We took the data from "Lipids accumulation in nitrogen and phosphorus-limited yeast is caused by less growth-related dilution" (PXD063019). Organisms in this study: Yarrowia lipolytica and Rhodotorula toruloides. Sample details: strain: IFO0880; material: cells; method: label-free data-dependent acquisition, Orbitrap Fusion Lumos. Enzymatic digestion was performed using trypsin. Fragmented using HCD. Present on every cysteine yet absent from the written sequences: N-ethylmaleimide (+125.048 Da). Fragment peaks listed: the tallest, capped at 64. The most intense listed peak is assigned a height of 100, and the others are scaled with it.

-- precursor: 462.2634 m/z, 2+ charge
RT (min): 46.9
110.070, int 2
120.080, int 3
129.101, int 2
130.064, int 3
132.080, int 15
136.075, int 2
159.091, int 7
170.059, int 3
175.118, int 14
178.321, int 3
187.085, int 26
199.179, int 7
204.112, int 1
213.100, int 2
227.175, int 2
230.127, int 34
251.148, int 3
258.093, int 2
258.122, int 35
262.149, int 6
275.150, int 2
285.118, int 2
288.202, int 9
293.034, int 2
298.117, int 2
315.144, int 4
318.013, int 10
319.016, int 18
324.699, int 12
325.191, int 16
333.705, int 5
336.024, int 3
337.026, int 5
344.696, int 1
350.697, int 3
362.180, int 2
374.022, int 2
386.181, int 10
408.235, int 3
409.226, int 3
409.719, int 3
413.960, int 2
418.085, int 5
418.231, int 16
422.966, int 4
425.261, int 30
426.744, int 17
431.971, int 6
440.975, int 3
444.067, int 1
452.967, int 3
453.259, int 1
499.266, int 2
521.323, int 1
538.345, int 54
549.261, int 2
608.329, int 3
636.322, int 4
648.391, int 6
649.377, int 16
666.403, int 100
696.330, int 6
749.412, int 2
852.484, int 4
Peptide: AWQLHLR
Match probability: 99%
Modifications: none
Formula: C43H66N14O9
Calculated monoisotopic mass: 922.5137 Da
Intensity explained: 68%
Backbone bonds with an ion: 6 of 6
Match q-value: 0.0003
Measured neutral mass: 922.512 Da
Residues whose order the peaks leave open: none
Peak annotations:
ion	m/z
immonium H	110.070
immonium W	159.091
y1	175.118
a2	230.127
int. LH	251.148
b2	258.122
y2	288.202
int. WQ	315.144
y5-NH3 2+	325.191
y5 2+	333.705
b3	386.181
y3-NH3	408.235
y6-NH3 2+	418.231
y3	425.261
y6 2+	426.744
precursor-H2O 2+	453.259
b4	499.266
y4-NH3	521.323
y4	538.345
a5	608.329
b5	636.322
y5-NH3	649.377
y5	666.403
b6	749.412
y6	852.484